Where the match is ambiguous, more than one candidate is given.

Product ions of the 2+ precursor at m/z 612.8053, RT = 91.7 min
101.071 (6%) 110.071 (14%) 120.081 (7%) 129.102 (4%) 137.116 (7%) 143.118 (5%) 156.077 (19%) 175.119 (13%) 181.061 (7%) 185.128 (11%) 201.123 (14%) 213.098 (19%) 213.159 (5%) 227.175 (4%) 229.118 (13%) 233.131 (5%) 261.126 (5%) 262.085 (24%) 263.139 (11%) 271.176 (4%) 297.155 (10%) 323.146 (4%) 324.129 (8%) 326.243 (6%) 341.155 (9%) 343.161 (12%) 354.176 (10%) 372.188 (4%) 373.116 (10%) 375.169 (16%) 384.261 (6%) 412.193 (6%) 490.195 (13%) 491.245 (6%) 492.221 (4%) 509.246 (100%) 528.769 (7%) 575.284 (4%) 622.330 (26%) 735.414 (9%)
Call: VENM[+15.9949]IIPAQGH
Confidence: secure
Chemical formula: C52H85N15O17S | Error: -0.7 ppm | Matched intensity: 75% | From protein: Protein ERGIC-53 (LMAN1, P49257) | Location: 233-243
Ion assignments:
y1 156.077
y2 213.098
y3 341.155
y4 412.193
y5 509.246
y6 622.330
y7 735.414
b2 229.118
b3 343.161
b4 490.195
y3-H2O 323.146
y3-NH3 324.129
y5-NH3 492.221
a2 201.123
II internal 227.175
M[+15.9949]I-CO internal 233.131
M[+15.9949]I internal 261.126
NM[+15.9949] internal 262.085
PAQ internal 297.155
PAQG internal 354.176
NM[+15.9949]I internal 375.169
imm. Q 101.071
imm. H 110.071

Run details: organism=Homo sapiens. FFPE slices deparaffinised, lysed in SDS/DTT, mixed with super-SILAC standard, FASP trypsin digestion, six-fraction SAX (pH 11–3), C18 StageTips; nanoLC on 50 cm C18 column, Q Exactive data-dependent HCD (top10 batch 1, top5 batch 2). Sample conditions: material: formalin-fixed paraffin-embedded tumor tissue; clinical group: diffuse large B-cell lymphoma; mixed: patient tumor and super-SILAC cell line standard; extract: tryptic peptides, strong anion exchange fractionation. Note that fragmentation was by HCD.